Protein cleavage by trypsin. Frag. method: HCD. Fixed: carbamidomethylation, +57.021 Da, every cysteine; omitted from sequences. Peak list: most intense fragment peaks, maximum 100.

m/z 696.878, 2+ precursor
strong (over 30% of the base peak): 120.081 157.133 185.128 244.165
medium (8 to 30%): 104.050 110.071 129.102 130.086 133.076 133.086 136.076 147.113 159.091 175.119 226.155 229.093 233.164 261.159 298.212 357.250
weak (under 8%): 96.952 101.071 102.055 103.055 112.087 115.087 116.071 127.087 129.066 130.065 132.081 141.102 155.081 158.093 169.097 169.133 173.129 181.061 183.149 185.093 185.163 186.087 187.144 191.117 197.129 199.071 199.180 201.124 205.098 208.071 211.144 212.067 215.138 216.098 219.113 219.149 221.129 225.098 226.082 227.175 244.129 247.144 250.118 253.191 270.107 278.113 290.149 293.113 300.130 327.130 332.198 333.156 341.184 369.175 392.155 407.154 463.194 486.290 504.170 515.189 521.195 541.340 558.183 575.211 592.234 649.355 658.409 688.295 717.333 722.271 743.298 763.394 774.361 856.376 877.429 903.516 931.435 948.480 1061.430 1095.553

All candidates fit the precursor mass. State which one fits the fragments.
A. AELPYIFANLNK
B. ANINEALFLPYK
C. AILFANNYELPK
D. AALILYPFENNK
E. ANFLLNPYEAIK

Select C (AILFANNYELPK). Compare the matched b and y ions: 2 for A, 2 for B, 11 for C, 2 for D and 3 for E.

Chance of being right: 0.99
Labelled peaks: y1+ 147.113, y2+ 244.165, y3+ 357.250, y4+ 486.290, y5+ 649.355, y6+ 763.394, y7+ 877.429, y8+ 948.480, y9+ 1095.553, b2+ 185.128, b3+ 298.212, y1-H2O+ 129.102, y1-NH3+ 130.086, y2-H2O+ 226.155, a2+ 157.133, internal AN-CO 158.093, internal LP-CO 183.149, internal AN 186.087, internal FA-CO 191.117, internal IL-CO 199.180, internal LP 211.144, internal FA 219.113, internal IL 227.175, internal NN 229.093, internal LF-CO 233.164, internal NY-CO 250.118, internal LF 261.159, internal NY 278.113, internal YE 293.113, internal ANN 300.130, internal LFA 332.198, internal FAN 333.156, internal NNY 392.155, internal NYE 407.154, internal ANNY 463.194, internal NNYE 521.195, E immonium 102.055, F immonium 120.081, Y immonium 136.076